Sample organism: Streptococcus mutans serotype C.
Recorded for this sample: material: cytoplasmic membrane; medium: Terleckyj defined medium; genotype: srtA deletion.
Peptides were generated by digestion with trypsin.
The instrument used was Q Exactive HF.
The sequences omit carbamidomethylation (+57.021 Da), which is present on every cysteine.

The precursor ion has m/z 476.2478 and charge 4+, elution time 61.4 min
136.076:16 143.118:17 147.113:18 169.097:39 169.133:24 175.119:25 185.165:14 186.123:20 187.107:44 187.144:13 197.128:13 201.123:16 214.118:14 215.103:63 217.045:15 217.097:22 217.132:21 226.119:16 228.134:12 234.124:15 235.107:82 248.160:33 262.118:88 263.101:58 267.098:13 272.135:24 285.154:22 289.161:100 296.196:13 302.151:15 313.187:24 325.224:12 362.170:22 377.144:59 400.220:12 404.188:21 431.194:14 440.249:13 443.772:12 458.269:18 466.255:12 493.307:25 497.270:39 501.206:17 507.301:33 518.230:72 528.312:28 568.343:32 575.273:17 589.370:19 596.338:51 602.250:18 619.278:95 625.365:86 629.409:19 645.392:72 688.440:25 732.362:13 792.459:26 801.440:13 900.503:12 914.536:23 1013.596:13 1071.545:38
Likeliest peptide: VDFNVPVKDGVITNDNR - 99%
Chemical formula: C82H132N24O28 | Explained intensity: 40% | Organism: Streptococcus mutans | Neutral mass: 1900.962 Da | Residues the ladder does not order: V1-D2, N4-G10
What each peak is:
y1 175.119
y2 289.161
y3 404.188
y4 518.230
y5 619.278
y6 732.362
b2 215.103
b3 362.170
b10 1071.545
y2-17 272.135
y4-17 501.206
y5-17 602.250
a2 187.107
internal-VPV 296.196
internal-PVK 325.224
internal-DFN 377.144
internal-VKDG 400.220
internal-PVKD 440.249
internal-PVKDG 497.270
internal-PVKDGV 596.338
Probable second peptide in the scan: IKNKTESLVPFGLNITK (4+, m/z 476.28): y1 147.113, y2 248.160, y6 645.392, y7 792.459, b7 801.440, b9 1013.596